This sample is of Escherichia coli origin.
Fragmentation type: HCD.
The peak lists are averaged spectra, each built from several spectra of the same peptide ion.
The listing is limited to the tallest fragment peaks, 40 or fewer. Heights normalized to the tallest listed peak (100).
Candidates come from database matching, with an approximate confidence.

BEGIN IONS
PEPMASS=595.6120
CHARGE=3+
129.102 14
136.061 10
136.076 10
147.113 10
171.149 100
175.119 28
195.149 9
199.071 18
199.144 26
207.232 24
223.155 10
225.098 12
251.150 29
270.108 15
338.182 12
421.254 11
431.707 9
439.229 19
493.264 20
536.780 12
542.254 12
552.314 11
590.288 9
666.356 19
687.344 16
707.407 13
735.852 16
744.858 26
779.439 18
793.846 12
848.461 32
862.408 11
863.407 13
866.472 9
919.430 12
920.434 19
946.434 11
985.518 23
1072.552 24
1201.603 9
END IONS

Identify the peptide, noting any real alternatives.
VVDTAESH(+79.97)SLNLTYR
Certainty: confident

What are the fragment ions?
m/z 171.149: a2
m/z 848.461: y7-H2O
m/z 175.119: y1
m/z 199.144: b2
m/z 666.356: y5
m/z 439.229: y3
m/z 779.439: y6
m/z 338.182: y2
m/z 542.254: y8 2+
m/z 793.846: y13 2+
m/z 552.314: y4
m/z 136.076: immonium Y
m/z 866.472: y7

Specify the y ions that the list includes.
y1, y2, y3, y4, y5, y6, y7, y8 and y13.

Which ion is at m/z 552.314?
m/z 552.314 represents y4, namely the last 4 residues (LTYR), charge 1+.

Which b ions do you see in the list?
b2.